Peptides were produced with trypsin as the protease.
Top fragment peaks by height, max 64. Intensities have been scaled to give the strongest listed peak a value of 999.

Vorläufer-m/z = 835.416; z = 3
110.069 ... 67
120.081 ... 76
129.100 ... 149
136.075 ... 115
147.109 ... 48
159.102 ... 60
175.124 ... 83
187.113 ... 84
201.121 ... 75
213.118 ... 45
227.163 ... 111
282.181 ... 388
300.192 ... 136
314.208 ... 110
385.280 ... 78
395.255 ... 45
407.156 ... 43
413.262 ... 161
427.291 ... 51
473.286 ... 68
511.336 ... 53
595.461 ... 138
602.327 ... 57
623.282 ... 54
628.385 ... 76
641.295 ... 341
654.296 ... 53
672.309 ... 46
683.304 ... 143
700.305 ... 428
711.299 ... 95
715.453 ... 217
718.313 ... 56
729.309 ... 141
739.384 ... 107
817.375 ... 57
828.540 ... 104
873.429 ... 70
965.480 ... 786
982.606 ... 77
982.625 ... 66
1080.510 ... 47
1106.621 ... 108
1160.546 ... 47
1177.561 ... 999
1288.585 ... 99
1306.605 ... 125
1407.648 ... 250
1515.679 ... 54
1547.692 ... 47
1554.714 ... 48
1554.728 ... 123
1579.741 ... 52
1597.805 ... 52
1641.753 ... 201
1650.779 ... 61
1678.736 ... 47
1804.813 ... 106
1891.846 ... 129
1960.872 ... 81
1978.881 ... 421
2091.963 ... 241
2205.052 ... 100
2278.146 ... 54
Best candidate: VSLLISSYSFTEPDPEHEGQLR
Match confidence: confident, 99%
Chemical formula: C111H170N28O38
Theoretical neutral mass: 2503.2231 Da
Explained intensity: 56%
Backbone bonds with an ion: 15 of 21
Assigned peaks:
| m/z | ion |
|---|---|
| 110.069 | immonium H |
| 120.081 | immonium F |
| 136.075 | immonium Y |
| 282.181 | b3-H2O |
| 300.192 | b3 |
| 314.208 | int. SLL |
| 427.291 | int. SLLI |
| 473.286 | y4 |
| 602.327 | y5 |
| 739.384 | y6 |
| 965.480 | y8 |
| 1080.510 | y9 |
| 1177.561 | y10 |
| 1288.585 | y11-H2O |
| 1306.605 | y11 |
| 1407.648 | y12 |
| 1554.714 | y13 |
| 1641.753 | y14 |
| 1804.813 | y15 |
| 1891.846 | y16 |
| 1960.872 | y17-H2O |
| 1978.881 | y17 |
| 2091.963 | y18 |
| 2205.052 | y19 |